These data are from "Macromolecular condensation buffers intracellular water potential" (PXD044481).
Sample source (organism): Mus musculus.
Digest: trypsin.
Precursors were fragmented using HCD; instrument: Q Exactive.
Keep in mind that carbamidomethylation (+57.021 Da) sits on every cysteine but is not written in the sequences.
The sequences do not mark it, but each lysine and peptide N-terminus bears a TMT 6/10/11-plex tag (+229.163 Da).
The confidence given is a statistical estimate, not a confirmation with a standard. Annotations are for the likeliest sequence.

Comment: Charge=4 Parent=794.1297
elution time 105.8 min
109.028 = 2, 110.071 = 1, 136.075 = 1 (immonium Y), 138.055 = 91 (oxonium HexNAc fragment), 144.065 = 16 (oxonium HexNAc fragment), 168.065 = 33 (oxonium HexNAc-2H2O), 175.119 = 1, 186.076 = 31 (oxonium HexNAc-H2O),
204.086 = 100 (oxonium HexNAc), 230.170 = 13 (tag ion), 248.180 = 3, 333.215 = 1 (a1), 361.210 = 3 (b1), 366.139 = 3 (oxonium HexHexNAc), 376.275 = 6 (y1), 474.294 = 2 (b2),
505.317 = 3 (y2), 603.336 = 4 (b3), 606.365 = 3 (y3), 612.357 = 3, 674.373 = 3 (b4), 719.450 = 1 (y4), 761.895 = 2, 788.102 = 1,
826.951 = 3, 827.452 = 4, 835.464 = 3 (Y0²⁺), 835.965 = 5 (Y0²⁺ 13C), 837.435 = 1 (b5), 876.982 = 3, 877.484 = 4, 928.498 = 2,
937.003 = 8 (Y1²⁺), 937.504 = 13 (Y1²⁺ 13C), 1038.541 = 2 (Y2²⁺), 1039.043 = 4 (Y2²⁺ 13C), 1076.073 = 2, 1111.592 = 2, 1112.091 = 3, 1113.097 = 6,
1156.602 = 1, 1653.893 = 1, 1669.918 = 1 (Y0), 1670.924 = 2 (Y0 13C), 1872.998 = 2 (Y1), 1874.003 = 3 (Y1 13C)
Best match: MLEAYN[Glycan:HexNAc5Hex3]LTEK isolated at M+2 (highly likely)
Elemental formula: C127[13C]8H221N19[15N]2O62S | Monoisotopic mass: 3170.4716 Da | Order not shown by the fragments: none